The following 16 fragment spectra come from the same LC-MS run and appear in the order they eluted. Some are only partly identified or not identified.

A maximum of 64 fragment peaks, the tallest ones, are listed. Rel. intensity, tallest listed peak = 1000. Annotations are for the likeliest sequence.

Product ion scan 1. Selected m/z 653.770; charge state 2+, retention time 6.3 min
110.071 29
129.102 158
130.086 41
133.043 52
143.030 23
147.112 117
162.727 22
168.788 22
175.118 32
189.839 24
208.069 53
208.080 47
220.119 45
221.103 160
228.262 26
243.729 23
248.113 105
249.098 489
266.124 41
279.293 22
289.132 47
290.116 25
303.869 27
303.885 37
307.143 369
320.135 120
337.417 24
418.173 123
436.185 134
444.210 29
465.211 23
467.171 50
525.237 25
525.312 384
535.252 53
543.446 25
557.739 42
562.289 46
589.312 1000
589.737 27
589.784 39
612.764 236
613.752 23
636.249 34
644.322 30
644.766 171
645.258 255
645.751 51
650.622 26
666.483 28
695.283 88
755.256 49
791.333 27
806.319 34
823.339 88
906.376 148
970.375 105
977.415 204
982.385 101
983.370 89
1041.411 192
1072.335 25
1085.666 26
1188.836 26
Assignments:
147.112 → y1 +K
307.143 → y2 +C(+57.02)
436.185 → y3 +Q(+0.98)
535.252 → y4 +V
695.283 → y5 +C(+57.02)
823.339 → y6 +Q
970.375 → y7 +M(+15.99)
1041.411 → y8 +A
589.737 → y9²⁺ +H
266.124 → b2 +QH
129.102 → y1-H2O
130.086 → y1-NH3
289.132 → y2-H2O
290.116 → y2-NH3
418.173 → y3-H2O
806.319 → y6-NH3
906.376 → y7-CH4SO
977.415 → y8-CH4SO
557.739 → y9-CH4SO²⁺
248.113 → b2-H2O
249.098 → b2-NH3
320.135 → b3-NH3
467.171 → b4-NH3
755.256 → b6-NH3
982.385 → b8-H2O
983.370 → b8-NH3
644.766 → prec-H2O²⁺
645.258 → prec-NH3²⁺
110.071 → H immonium
133.043 → C(cam) immonium
Potential peptides:
- QHAM(+15.99)QC(+57.02)VQ(+0.98)C(+57.02)K, probability 0.99

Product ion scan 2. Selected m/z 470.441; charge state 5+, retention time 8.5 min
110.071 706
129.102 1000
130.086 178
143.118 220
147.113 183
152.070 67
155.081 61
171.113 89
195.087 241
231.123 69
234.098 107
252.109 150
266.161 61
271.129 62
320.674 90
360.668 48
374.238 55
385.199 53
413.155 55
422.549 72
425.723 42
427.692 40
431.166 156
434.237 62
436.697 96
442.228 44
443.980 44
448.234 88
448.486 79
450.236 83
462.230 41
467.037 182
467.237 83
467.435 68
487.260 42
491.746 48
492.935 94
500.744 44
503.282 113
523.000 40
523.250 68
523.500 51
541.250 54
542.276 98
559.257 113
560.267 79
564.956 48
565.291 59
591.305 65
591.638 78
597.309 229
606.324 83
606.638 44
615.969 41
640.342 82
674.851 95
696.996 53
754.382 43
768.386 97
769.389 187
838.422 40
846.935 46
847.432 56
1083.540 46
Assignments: -
Potential peptides: unknown

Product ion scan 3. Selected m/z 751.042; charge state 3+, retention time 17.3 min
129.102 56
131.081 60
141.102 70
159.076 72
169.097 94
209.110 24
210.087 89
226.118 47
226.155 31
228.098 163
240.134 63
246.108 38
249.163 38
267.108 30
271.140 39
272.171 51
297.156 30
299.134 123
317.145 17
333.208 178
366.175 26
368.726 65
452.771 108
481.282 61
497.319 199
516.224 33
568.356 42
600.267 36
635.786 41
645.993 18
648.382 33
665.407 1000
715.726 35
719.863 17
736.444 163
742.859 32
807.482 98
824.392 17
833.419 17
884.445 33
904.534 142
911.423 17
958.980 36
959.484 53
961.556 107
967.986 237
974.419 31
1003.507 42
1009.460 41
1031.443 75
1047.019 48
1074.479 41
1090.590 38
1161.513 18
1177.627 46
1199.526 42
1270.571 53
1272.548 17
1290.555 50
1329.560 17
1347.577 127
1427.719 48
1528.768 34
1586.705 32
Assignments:
272.171 → y2 +PR
497.319 → y4 +PK
249.163 → y4²⁺
568.356 → y5 +A
665.407 → y6 +P
333.208 → y6²⁺
736.444 → y7 +A
368.726 → y7²⁺
807.482 → y8 +A
904.534 → y9 +P
452.771 → y9²⁺
961.556 → y10 +G
481.282 → y10²⁺
1090.590 → y11 +E
1177.627 → y12 +S
1427.719 → y14 +SY
1528.768 → y15 +T
833.419 → y16²⁺ +H
967.986 → y19²⁺ +PAT
1003.507 → y20²⁺ +A
1047.019 → y21²⁺ +S
159.076 → b2 +AS
246.108 → b3 +S
317.145 → b4 +A
824.392 → b9
911.423 → b10 +S
1074.479 → b11 +Y
1161.513 → b12 +S
1290.555 → b13 +E
1347.577 → b14 +G
1586.705 → b17 +PAA
648.382 → y6-NH3
958.980 → y19-H2O²⁺
228.098 → b3-H2O
299.134 → b4-H2O
1272.548 → b13-H2O
1329.560 → b14-H2O
131.081 → a2
141.102 → int AP-CO
169.097 → int AP
226.118 → int GPA
226.155 → int PK
240.134 → int APA
297.156 → int GPAA
959.484 → y19-H2O²⁺+i
Potential peptides:
- ASSAPATHTSYSEGPAAPAPKPR, probability 0.99

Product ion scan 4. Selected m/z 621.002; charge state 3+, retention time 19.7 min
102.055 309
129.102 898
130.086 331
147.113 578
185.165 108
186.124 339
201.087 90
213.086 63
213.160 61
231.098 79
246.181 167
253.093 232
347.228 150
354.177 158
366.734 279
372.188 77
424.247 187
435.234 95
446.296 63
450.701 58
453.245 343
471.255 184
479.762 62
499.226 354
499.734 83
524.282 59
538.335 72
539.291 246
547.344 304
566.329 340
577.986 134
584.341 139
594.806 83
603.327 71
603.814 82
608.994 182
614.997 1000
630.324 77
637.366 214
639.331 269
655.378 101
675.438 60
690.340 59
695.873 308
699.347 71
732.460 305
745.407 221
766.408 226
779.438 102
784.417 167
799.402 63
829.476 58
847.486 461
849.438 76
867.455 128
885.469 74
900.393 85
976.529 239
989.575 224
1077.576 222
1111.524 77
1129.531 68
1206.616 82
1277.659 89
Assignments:
147.113 → y1 +K
246.181 → y2 +V
347.228 → y3 +T
446.296 → y4 +V
547.344 → y5 +T
675.438 → y6 +K
732.460 → y7 +G
366.734 → y7²⁺
847.486 → y8 +N(+0.98)
424.247 → y8²⁺
976.529 → y9 +E
1077.576 → y10 +T
539.291 → y10²⁺
1206.616 → y11 +E
603.814 → y11²⁺
1277.659 → y12 +A
639.331 → y12²⁺
695.873 → y13²⁺ +I
745.407 → y14²⁺ +V
577.986 → y17³⁺ +GGK
372.188 → b4
471.255 → b5 +V
584.341 → b6 +I
655.378 → b7 +A
784.417 → b8 +E
885.469 → b9 +T
1129.531 → b11 +EN(+0.98)
129.102 → y1-H2O
130.086 → y1-NH3
829.476 → y8-H2O
479.762 → y9-H2O²⁺
594.806 → y11-H2O²⁺
630.324 → y12-H2O²⁺
354.177 → b4-H2O
453.245 → b5-H2O
566.329 → b6-H2O
637.366 → b7-H2O
766.408 → b8-H2O
867.455 → b9-H2O
1111.524 → b11-H2O
699.347 → b14-H2O²⁺
799.402 → b16-H2O²⁺
849.438 → b17-NH3²⁺
102.055 → a1
614.997 → prec-H2O³⁺
185.165 → int VI-CO
186.124 → int GK
201.087 → int AE
213.086 → int ET-H2O
213.160 → int VI
231.098 → int ET
Potential peptides:
- EGGKVIAETEN(+0.98)GKTVTVK, probability 0.99

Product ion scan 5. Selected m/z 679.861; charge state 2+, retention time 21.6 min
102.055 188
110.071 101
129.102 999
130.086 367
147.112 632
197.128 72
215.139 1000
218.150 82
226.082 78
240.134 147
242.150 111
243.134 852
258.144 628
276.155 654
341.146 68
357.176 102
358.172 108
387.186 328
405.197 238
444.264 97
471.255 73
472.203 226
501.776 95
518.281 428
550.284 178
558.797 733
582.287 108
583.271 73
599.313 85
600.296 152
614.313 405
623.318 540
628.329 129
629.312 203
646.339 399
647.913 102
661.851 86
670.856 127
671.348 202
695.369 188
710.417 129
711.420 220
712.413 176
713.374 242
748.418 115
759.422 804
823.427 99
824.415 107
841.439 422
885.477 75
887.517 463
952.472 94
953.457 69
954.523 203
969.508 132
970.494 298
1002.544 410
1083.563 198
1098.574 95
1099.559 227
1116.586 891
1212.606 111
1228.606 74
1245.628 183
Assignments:
147.112 → y1 +K
276.155 → y2 +E
405.197 → y3 +E
518.281 → y4 +L
646.339 → y5 +Q
759.422 → y6 +L
887.517 → y7 +K
444.264 → y7²⁺
1002.544 → y8 +D
501.776 → y8²⁺
1116.586 → y9 +N
558.797 → y9²⁺
1245.628 → y10 +E
623.318 → y10²⁺
243.134 → b2 +LE
357.176 → b3 +N
472.203 → b4 +D
600.296 → b5 +K
713.374 → b6 +L
841.439 → b7 +Q
954.523 → b8 +L
1083.563 → b9 +E
1212.606 → b10 +E
129.102 → y1-H2O
130.086 → y1-NH3
258.144 → y2-H2O
387.186 → y3-H2O
628.329 → y5-H2O
629.312 → y5-NH3
1098.574 → y9-H2O
1099.559 → y9-NH3
550.284 → y9-NH3²⁺
1228.606 → y10-NH3
614.313 → y10-H2O²⁺
582.287 → b5-H2O
583.271 → b5-NH3
695.369 → b6-H2O
823.427 → b7-H2O
824.415 → b7-NH3
215.139 → a2
670.856 → prec-H2O²⁺
671.348 → prec-NH3²⁺
242.150 → int LQ
358.172 → int NDK
471.255 → int NDKL
102.055 → E immonium
Potential peptides:
- LENDKLQLEEK, probability 0.99

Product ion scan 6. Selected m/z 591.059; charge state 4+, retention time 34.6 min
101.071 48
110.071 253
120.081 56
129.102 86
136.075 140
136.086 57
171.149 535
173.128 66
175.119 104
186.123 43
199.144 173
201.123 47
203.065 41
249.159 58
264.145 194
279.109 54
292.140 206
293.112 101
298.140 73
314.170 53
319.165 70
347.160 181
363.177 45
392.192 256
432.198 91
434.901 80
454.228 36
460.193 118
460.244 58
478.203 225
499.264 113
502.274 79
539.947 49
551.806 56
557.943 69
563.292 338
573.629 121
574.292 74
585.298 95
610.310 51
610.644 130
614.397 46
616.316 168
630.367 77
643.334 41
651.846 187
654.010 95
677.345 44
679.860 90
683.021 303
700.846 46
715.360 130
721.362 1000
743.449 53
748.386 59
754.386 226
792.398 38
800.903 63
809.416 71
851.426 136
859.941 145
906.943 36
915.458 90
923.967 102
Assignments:
175.119 → y1 +R
551.806 → y9²⁺
651.846 → y11²⁺ +AE
434.901 → y11³⁺
809.416 → y14²⁺ +SLD
539.947 → y14³⁺
859.941 → y15²⁺ +T
573.629 → y15³⁺
923.967 → y16²⁺ +Q
616.316 → y16³⁺
654.010 → y17³⁺ +L
683.021 → y18³⁺ +S
721.362 → y19³⁺ +D
754.386 → y20³⁺ +V
199.144 → b2 +VV
314.170 → b3 +D
585.298 → y5-NH3
643.334 → y11-NH3²⁺
700.846 → y12-NH3²⁺
800.903 → y14-NH3²⁺
851.426 → y15-NH3²⁺
915.458 → y16-NH3²⁺
171.149 → a2
173.128 → int SL-CO
201.123 → int SL
203.065 → int DS
101.071 → Q immonium
Potential peptides:
- VVDSLQTSLDAETRSRNEALR at M+1, probability 0.99

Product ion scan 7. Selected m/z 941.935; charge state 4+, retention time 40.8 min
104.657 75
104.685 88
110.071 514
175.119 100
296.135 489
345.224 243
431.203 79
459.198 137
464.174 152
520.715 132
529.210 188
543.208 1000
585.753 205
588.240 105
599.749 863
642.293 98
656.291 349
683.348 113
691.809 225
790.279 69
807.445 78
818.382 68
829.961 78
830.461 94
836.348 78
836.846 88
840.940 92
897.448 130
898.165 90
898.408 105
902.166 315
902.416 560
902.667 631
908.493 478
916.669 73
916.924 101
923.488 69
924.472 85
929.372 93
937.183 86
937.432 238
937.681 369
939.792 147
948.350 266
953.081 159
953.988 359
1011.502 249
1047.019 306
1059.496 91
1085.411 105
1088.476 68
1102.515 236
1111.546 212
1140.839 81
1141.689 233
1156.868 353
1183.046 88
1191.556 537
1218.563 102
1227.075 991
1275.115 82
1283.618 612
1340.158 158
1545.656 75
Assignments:
175.119 → y1 +R
345.224 → y3 +AV
807.445 → y7
908.493 → y8 +T
683.348 → y12²⁺
897.448 → y16²⁺
953.988 → y17²⁺ +L
1011.502 → y18²⁺ +D
1047.019 → y19²⁺ +A
1111.546 → y20²⁺ +E
1191.556 → y21²⁺ +C(+57.02)
1227.075 → y22²⁺ +A
818.382 → y22³⁺
1283.618 → y23²⁺ +I
1340.158 → y24²⁺ +L
1059.496 → y28³⁺
1102.515 → y29³⁺ +E
1156.868 → y30³⁺ +Y
902.166 → y31⁴⁺ +H
296.135 → b3 +TGH
459.198 → b4 +Y
588.240 → b5 +E
948.350 → b8 +C(+57.02)AE
1085.411 → b9 +H
543.208 → b9²⁺
599.749 → b10²⁺ +L
656.291 → b11²⁺ +I
691.809 → b12²⁺ +A
836.348 → b14²⁺ +C(+57.02)E
929.372 → b16²⁺ +AD
1183.046 → y21-NH3²⁺
1218.563 → y22-NH3²⁺
1275.115 → y23-NH3²⁺
431.203 → a4
937.183 → prec-H2O⁴⁺
937.432 → prec-NH3⁴⁺
110.071 → H immonium
836.846 → b14²⁺+i
902.416 → y31⁴⁺+i
902.667 → y31⁴⁺+2i
937.681 → prec-NH3⁴⁺+i
Potential peptides:
- TGHYEC(+57.02)AEHLIAC(+57.02)EADLNAKDREGDTPLHDAVR at M+1, probability 0.99

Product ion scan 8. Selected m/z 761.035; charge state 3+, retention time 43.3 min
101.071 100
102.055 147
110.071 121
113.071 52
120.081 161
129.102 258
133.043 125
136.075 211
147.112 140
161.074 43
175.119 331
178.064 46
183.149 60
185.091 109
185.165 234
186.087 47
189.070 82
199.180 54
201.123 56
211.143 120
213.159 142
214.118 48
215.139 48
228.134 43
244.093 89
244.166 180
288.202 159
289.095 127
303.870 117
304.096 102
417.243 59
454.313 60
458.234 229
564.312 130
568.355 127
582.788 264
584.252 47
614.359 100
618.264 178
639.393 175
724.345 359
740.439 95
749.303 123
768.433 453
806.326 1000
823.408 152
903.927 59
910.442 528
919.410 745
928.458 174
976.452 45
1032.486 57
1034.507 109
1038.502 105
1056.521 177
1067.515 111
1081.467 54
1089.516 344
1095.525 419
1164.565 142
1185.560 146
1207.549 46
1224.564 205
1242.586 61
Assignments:
175.119 → y1 +R
288.202 → y2 +I
417.243 → y3 +E
564.312 → y4 +F
724.345 → y5 +C(+57.02)
823.408 → y6 +V
910.442 → y7 +S
1038.502 → y8 +Q
1095.525 → y9 +G
1224.564 → y10 +E
454.313 → b4
568.355 → b5 +N
639.393 → b6 +A
768.433 → b7 +E
928.458 → b8 +C(+57.02)
1056.521 → b9 +Q
1185.560 → b10 +E
1242.586 → b11 +G
740.439 → a7
101.071 → Q immonium
102.055 → E immonium
120.081 → F immonium
133.043 → C(cam) immonium
Potential peptides:
- RLLANAEC(+57.02)QEGQSVC(+57.02)FEIR at M+1, probability 0.99

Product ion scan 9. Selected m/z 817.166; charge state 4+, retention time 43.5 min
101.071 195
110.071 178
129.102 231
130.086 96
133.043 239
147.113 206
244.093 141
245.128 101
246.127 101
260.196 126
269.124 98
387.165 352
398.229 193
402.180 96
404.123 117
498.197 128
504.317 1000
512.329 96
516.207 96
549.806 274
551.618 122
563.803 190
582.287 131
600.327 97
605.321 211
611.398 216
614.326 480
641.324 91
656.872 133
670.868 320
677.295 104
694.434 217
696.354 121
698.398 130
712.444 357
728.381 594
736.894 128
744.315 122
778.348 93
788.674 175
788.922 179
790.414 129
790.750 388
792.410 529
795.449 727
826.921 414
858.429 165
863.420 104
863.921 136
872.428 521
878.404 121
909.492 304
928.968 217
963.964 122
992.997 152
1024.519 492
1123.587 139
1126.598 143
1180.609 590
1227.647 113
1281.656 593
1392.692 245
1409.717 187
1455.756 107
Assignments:
147.113 → y1 +K
260.196 → y2 +I
504.317 → y4 +PF
698.398 → y6 +GH
795.449 → y7 +P
398.229 → y7²⁺
909.492 → y8 +N
1024.519 → y9 +D
1123.587 → y10 +V
1180.609 → y11 +G
1281.656 → y12 +T
1409.717 → y13 +Q
512.329 → b4
611.398 → b5 +V
712.444 → b6 +T
1126.598 → b10
563.803 → b10²⁺
1227.647 → b11 +T
614.326 → b11²⁺
670.868 → b12²⁺ +L
1455.756 → b13 +D
728.381 → b13²⁺
792.410 → b14²⁺ +Q
872.428 → b15²⁺ +C(+57.02)
928.968 → b16²⁺ +I
992.997 → b17²⁺ +Q
129.102 → y1-H2O
130.086 → y1-NH3
1392.692 → y13-NH3
696.354 → y13-H2O²⁺
694.434 → b6-H2O
605.321 → b11-H2O²⁺
863.420 → b15-H2O²⁺
863.921 → b15-NH3²⁺
244.093 → int DQ
245.128 → int PF
269.124 → int NPG
402.180 → int QC(+57.02)I
404.123 → int DQC(+57.02)
516.207 → int PN(-17.03)GYT
101.071 → Q immonium
110.071 → H immonium
133.043 → C(cam) immonium
Potential peptides:
- LRNKVTPN(-17.03)GYTLDQC(+57.02)IQTGVDNPGHPFIK, probability 0.70

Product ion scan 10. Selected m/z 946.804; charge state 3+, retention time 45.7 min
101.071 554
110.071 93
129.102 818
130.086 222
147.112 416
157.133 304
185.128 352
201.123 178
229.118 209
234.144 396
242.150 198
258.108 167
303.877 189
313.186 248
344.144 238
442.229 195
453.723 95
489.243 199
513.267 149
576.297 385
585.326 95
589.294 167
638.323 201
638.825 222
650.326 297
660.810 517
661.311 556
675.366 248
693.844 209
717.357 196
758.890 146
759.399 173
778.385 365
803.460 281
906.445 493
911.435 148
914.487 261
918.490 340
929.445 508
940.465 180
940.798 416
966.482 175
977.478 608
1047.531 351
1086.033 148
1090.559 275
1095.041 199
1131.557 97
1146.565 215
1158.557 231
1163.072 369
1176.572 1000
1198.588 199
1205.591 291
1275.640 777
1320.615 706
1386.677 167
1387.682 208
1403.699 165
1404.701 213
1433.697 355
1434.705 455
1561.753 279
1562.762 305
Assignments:
147.112 → y1 +K
1095.041 → y19²⁺
185.128 → b2 +AL
313.186 → b3 +Q
442.229 → b4 +E
513.267 → b5 +A
650.326 → b6 +H
778.385 → b7 +Q
906.445 → b8 +Q
453.723 → b8²⁺
129.102 → y1-H2O
130.086 → y1-NH3
1086.033 → y19-H2O²⁺
157.133 → a2
940.798 → prec-H2O³⁺
344.144 → int LDD
101.071 → Q immonium
110.071 → H immonium
Potential peptides:
- ALQEAHQQTLDDLQAEEDKVNTLTK, probability 0.85

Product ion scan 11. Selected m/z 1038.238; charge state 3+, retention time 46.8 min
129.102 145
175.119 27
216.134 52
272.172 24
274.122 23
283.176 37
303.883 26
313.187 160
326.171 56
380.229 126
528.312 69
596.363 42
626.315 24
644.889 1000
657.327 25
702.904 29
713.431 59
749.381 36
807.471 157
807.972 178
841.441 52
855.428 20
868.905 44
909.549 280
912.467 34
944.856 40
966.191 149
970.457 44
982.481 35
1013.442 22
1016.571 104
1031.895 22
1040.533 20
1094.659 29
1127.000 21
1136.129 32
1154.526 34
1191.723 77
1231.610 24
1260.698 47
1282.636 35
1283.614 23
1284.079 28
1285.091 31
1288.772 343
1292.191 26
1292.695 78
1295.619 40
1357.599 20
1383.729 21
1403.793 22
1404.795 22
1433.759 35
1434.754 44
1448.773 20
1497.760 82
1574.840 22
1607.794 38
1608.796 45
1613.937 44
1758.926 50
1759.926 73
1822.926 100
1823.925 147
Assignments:
175.119 → y1 +R
713.431 → y6
909.549 → y8 +PV
1094.659 → y10 +GK
1191.723 → y11 +P
596.363 → y11²⁺
1288.772 → y12 +P
644.889 → y12²⁺
1403.793 → y13 +D
1613.937 → y15 +PI
807.471 → y15²⁺
1292.191 → y24²⁺
216.134 → b2 +SK
313.187 → b3 +P
528.312 → b5 +SK
841.441 → b8 +PSE
1497.760 → b14
749.381 → b14²⁺
1822.926 → b17 +PID
1433.759 → b14-CH4SO
1758.926 → b17-CH4SO
1031.895 → prec-NH3³⁺
283.176 → int PGK
326.171 → int LDP
380.229 → int PPGK
626.315 → int PSKPSE
657.327 → int PM(+15.99)LALD
807.972 → y15²⁺+i
1292.695 → y24²⁺+i
1404.795 → y13+i
1434.754 → b14-CH4SO+i
1759.926 → b17-CH4SO+i
1823.925 → b17+i
Potential peptides:
- SKPSKPSEPM(+15.99)LALDPIDPPGKPVPLNITR at M+2, probability 0.85

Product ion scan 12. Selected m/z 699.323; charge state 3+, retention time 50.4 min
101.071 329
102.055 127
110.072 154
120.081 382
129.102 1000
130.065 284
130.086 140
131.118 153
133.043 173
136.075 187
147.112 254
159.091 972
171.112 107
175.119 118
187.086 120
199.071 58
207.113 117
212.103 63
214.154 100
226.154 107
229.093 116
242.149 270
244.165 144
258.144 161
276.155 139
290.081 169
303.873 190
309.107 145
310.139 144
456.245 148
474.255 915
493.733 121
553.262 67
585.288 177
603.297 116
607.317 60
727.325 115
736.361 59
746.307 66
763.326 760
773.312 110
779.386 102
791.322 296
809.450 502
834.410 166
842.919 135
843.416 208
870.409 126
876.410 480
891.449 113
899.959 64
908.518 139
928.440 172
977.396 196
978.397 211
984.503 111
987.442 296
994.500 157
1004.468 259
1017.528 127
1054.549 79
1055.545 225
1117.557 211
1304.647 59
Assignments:
147.112 → y1 +K
276.155 → y2 +E
474.255 → y4 +PT
603.297 → y5 +E
763.326 → y6 +C(+57.02)
876.410 → y7 +I
1004.468 → y8 +Q
1117.557 → y9 +L
171.112 → b2 +IG
791.322 → b8
977.396 → b9 +W
129.102 → y1-H2O
130.086 → y1-NH3
258.144 → y2-H2O
456.245 → y4-H2O
585.288 → y5-H2O
746.307 → y6-NH3
987.442 → y8-NH3
493.733 → y8-H2O²⁺
727.325 → b8-CH4SO
773.312 → b8-H2O
214.154 → int LQ-CO
242.149 → int LQ
290.081 → int C(+57.02)E
101.071 → Q immonium
102.055 → E immonium
133.043 → C(cam) immonium
159.091 → W immonium
978.397 → b9+i
Potential peptides:
- IGGSEEM(+15.99)AWLQIC(+57.02)EPTEK at M+2, probability 0.99

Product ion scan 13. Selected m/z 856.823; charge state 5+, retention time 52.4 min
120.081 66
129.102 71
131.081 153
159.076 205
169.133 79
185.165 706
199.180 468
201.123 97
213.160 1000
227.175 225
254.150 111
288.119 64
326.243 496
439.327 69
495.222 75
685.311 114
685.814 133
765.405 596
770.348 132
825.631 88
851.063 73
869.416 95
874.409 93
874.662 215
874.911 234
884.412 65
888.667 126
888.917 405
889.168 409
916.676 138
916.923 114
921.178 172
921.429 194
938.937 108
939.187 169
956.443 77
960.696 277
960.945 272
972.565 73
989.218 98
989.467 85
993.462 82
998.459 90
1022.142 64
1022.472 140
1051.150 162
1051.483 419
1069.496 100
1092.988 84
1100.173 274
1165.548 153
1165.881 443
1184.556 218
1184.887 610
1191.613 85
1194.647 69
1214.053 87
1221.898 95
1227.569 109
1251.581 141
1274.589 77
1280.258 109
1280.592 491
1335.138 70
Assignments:
495.222 → y4
770.348 → y6 +FQ
869.416 → y7 +V
998.459 → y8 +E
1069.496 → y9 +A
685.311 → y11²⁺ +YH
1092.988 → y18²⁺
1214.053 → y20²⁺ +EL
1022.142 → y26³⁺
1051.150 → y27³⁺ +S
1100.173 → y28³⁺ +F
1165.548 → y30³⁺ +PV
1184.556 → y31³⁺ +G
1227.569 → y32³⁺ +E
1280.258 → y34³⁺ +SA
213.160 → b2 +VI
326.243 → b3 +I
439.327 → b4 +I
129.102 → y1-H2O
1051.483 → y9-H2O
185.165 → a2
254.150 → int GPV
288.119 → int SAE
120.081 → F immonium
685.814 → y11²⁺+i
1022.472 → y26³⁺+i
1165.881 → y30³⁺+i
1184.887 → y31³⁺+i
1280.592 → y34³⁺+i
Potential peptides:
- VIIISAEGPVFSSGHDLKELTEEQGRDYHAEVFQTC(+57.02)SK at M+3, probability 0.90

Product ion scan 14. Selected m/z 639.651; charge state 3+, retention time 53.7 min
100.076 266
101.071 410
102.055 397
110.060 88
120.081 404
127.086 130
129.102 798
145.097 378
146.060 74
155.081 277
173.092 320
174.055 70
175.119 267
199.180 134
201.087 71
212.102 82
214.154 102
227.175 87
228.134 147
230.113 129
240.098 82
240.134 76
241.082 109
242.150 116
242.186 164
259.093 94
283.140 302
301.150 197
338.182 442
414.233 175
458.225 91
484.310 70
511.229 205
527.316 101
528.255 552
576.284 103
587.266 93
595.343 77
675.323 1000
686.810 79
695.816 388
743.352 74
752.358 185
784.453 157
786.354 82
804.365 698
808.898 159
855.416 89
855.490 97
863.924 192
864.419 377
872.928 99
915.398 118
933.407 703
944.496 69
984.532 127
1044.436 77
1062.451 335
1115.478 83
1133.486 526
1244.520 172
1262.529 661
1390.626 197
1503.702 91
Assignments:
175.119 → y1 +R
338.182 → y2 +Y
528.255 → y3 +W(+3.99)
675.323 → y4 +F
804.365 → y5 +E
933.407 → y6 +E
1062.451 → y7 +E
1133.486 → y8 +A
1262.529 → y9 +E
1390.626 → y10 +K
695.816 → y10²⁺
1503.702 → y11 +L
752.358 → y11²⁺
808.898 → y12²⁺ +L
872.928 → y13²⁺ +Q
173.092 → b2 +AT
301.150 → b3 +Q
414.233 → b4 +L
527.316 → b5 +L
784.453 → b7 +KE
855.490 → b8 +A
984.532 → b9 +E
511.229 → y3-NH3
786.354 → y5-H2O
915.398 → y6-H2O
1044.436 → y7-H2O
1115.478 → y8-H2O
1244.520 → y9-H2O
686.810 → y10-H2O²⁺
743.352 → y11-H2O²⁺
863.924 → y13-H2O²⁺
864.419 → y13-NH3²⁺
155.081 → b2-H2O
283.140 → b3-H2O
145.097 → a2
199.180 → int LL-CO
201.087 → int EA
212.102 → int TQ-H2O
214.154 → int QL-CO
227.175 → int LL
230.113 → int TQ
241.082 → int EE-H2O
242.150 → int QL
242.186 → int LK
259.093 → int EE
458.225 → int KEAE
484.310 → int LLKE
101.071 → Q immonium
102.055 → E immonium
120.081 → F immonium
Potential peptides:
- ATQLLKEAEEEFW(+3.99)YR, probability 0.90

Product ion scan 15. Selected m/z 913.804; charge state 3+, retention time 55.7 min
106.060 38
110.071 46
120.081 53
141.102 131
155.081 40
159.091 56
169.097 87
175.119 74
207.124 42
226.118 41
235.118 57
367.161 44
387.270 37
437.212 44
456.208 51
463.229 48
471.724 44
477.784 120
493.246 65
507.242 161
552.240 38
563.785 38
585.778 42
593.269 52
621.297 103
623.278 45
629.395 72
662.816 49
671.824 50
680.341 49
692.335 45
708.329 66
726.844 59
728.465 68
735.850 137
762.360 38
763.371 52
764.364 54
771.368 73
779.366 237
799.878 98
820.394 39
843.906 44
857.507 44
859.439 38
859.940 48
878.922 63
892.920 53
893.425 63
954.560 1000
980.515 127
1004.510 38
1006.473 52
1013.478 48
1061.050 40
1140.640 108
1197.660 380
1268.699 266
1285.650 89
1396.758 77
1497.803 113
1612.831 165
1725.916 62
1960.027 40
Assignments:
175.119 → y1 +R
387.270 → y3 +LV
629.395 → y5 +LE
728.465 → y6 +V
857.507 → y7 +E
954.560 → y8 +P
477.784 → y8²⁺
1140.640 → y9 +W
1197.660 → y10 +G
1268.699 → y11 +A
1396.758 → y12 +Q
1497.803 → y13 +T
1612.831 → y14 +D
1725.916 → y15 +I
1960.027 → y17 +PH
980.515 → y17²⁺
1285.650 → y25²⁺
169.097 → b2 +AP
226.118 → b3 +G
437.212 → b6 +PGG
623.278 → b8 +AD
779.366 → b10 +GV
1013.478 → b12 +PH
507.242 → b12²⁺
563.785 → b13²⁺ +I
621.297 → b14²⁺ +D
671.824 → b15²⁺ +T
735.850 → b16²⁺ +Q
771.368 → b17²⁺ +A
799.878 → b18²⁺ +G
892.920 → b19²⁺ +W
662.816 → b15-H2O²⁺
726.844 → b16-H2O²⁺
762.360 → b17-H2O²⁺
141.102 → a2
155.081 → int PG
207.124 → int PH-CO
235.118 → int PH
463.229 → int PHID
692.335 → int PHIDTQ
110.071 → H immonium
159.091 → W immonium
893.425 → b19²⁺+i
Potential peptides:
- APGPGGADGVPHIDTQAGWPEVLELVR at M+1, probability 0.98

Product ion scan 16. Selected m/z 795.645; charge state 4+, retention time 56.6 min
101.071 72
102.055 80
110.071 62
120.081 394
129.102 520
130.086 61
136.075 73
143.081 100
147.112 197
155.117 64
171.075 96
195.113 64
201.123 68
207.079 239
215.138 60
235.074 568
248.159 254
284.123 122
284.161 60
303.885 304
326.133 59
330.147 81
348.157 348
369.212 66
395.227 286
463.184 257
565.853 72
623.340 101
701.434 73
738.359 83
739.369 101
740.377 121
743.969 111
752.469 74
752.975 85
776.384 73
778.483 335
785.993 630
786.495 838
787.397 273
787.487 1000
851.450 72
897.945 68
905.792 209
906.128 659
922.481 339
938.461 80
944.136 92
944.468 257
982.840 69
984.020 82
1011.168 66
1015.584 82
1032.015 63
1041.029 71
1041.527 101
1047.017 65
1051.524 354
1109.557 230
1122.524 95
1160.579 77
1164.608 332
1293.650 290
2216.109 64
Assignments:
147.112 → y1 +K
248.159 → y2 +T
395.227 → y3 +F
623.340 → y5 +EV
738.359 → y6 +D
851.450 → y7 +L
922.481 → y8 +A
1051.524 → y9 +E
1164.608 → y10 +L
1293.650 → y11 +E
1041.029 → y19²⁺
1109.557 → y20²⁺ +H
905.792 → y25³⁺
944.136 → y26³⁺ +D
235.074 → b2 +M(+15.99)S
348.157 → b3 +L
463.184 → b4 +D
129.102 → y1-H2O
130.086 → y1-NH3
1032.015 → y19-H2O²⁺
171.075 → b2-CH4SO
284.161 → b3-CH4SO
330.147 → b3-H2O
207.079 → a2
201.123 → int SL
215.138 → int LT
284.123 → int DPA
102.055 → E immonium
110.071 → H immonium
120.081 → F immonium
739.369 → y6+i
740.377 → y6+2i
906.128 → y25³⁺+i
944.468 → y26³⁺+i
1041.527 → y19²⁺+i
Potential peptides:
- M(+15.99)SLDPADLTHDTTGLTAKELEALDEVFTK at M+2, probability 0.99

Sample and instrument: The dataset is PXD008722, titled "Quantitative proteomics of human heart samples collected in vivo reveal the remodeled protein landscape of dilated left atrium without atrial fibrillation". Species sampled: Homo sapiens. Sample conditions: material: right atrium biopsy; clinical group: mitral valve regurgitation; fraction: 1. enzyme=trypsin. Peptides were fragmented with HCD and the spectra were recorded on Q Exactive.